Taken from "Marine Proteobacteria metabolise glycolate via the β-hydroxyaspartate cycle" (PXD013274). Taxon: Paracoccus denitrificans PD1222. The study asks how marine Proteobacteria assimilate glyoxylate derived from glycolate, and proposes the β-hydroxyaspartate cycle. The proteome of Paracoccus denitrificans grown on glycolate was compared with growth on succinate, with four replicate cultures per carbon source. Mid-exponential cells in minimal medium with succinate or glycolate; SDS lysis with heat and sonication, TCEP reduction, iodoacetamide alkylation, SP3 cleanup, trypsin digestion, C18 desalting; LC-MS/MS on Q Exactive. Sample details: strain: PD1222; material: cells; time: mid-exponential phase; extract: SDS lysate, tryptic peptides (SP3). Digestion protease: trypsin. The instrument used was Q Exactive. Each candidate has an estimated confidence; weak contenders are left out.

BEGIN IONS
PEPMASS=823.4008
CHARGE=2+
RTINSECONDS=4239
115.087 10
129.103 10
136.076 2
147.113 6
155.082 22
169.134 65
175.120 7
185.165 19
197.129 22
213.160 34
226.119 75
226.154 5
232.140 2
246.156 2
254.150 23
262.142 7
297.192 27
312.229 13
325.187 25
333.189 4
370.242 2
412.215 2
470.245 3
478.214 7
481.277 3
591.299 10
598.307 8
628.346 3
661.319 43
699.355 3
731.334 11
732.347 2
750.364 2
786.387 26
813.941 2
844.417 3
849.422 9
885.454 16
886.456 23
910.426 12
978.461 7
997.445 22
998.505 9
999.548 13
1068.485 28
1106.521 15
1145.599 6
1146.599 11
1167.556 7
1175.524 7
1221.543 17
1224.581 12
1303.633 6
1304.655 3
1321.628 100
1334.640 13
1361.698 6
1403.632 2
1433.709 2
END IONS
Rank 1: GAPVPGVASGFDLSEDK
Certainty: 0.90
PTMs: none | Theoretical neutral mass: 1644.7995 Da | Mass error: -7.6 ppm | Share of listed intensity explained: 63% | Bonds covered: 10 of 16 | Stretches of unproven order: G1-P3, S9-D12, S14-E15
Fragment matches:
ion	m/z
y1	147.113
y2	262.142
y4	478.214
y5	591.299
y9	997.445
y10	1068.485
y11	1167.556
y12	1224.581
y13	1321.628
y13(2+)	661.319
b3	226.119
b4	325.187
y1-H2O	129.103
y16-NH3(2+)	786.387
a4	297.192
internal-PG	155.082
internal-PV-CO	169.134
internal-PV	197.129
internal-VPG	254.150
Another precursor seems to contribute: VLVIDGAEVNENFAR/2 at m/z 823.43, with y1 175.120, b2 213.160, y2 246.156, b3 312.229, y7 849.422, y8 978.461, y10 1106.521, y11 1221.543, y12 1334.640, y13 1433.709